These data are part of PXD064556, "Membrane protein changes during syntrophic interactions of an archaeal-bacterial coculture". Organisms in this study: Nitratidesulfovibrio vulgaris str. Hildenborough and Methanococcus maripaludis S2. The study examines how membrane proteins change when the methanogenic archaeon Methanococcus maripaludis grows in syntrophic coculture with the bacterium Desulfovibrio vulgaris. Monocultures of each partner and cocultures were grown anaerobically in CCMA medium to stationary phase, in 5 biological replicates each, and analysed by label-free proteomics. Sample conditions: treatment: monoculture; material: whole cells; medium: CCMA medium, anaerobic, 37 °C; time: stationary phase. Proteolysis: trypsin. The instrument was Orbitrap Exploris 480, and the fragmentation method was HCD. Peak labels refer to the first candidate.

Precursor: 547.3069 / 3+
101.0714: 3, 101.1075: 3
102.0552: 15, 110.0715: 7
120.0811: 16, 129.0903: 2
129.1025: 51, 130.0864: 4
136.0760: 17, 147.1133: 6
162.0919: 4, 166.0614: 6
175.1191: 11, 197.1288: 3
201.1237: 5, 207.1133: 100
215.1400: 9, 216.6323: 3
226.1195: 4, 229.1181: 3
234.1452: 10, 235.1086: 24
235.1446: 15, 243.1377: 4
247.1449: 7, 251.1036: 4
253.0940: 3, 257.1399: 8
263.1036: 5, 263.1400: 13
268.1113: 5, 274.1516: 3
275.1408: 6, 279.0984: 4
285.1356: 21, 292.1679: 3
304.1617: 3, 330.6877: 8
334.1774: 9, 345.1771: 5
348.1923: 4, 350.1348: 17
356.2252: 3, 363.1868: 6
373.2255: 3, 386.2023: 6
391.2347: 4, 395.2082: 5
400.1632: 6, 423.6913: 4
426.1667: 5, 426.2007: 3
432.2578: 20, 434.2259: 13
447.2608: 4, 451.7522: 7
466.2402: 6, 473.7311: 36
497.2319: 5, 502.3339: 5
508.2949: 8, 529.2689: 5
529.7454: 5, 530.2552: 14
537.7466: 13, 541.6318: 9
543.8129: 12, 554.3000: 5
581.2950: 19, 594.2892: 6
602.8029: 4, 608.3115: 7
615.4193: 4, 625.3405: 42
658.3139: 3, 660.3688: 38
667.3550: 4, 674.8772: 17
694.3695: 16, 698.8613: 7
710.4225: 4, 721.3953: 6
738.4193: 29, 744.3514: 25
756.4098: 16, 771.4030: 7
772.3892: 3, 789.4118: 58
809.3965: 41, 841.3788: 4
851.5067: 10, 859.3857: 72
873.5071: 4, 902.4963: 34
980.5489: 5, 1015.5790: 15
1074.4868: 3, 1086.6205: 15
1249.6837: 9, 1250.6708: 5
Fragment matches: 175.1191 y1 +R; 304.1617 y2 +E; 432.2578 y3 +K; 216.6323 y3++; 660.3688 y5 +ID; 330.6877 y5++; 789.4118 y6 +E; 395.2082 y6++; 902.4963 y7 +L; 451.7522 y7++; 1015.5790 y8 +L; 508.2949 y8++; 1086.6205 y9 +A; 543.8129 y9++; 1249.6837 y10 +Y; 674.8772 y11++ +V; 756.4098 y12++ +Y; 292.1679 b2 +KY; 391.2347 b3 +V; 554.3000 b4 +Y; 625.3405 b5 +A; 738.4193 b6 +L; 851.5067 b7 +L; 980.5489 b8 +E; 529.2689 y4-H2O; 530.2552 y4-NH3; 771.4030 y6-H2O; 772.3892 y6-NH3; 386.2023 y6-H2O++; 275.1408 b2-NH3; 373.2255 b3-H2O; 608.3115 b5-NH3; 721.3953 b6-NH3; 101.1075 a1; 710.4225 a6; 541.6318 precursor-NH3+++; 334.1774 int. VYA; 348.1923 int. YAL; 426.2007 int. YVY; 447.2608 int. VYAL; 102.0552 imm E; 136.0760 imm Y
Top candidate: KYVYALLEIDKER
Match probability: 0.99
Matched intensity: 42%
Bonds covered: 11 of 12
Protein: HTH cro/C1-type domain-containing protein (MMP1210, Q6LXY4)
Species: Methanococcus maripaludis
Precursor neutral mass: 1638.899 Da
Residues the ladder does not order: I9-D10
Apparently also in the isolation window: SFDYFAESK (2+, m/z 547.24): 147.1133 y1; 234.1452 y2; 235.1086 b2; 350.1348 b3; 363.1868 y3; 434.2259 y4; 581.2950 y5; 859.3857 y7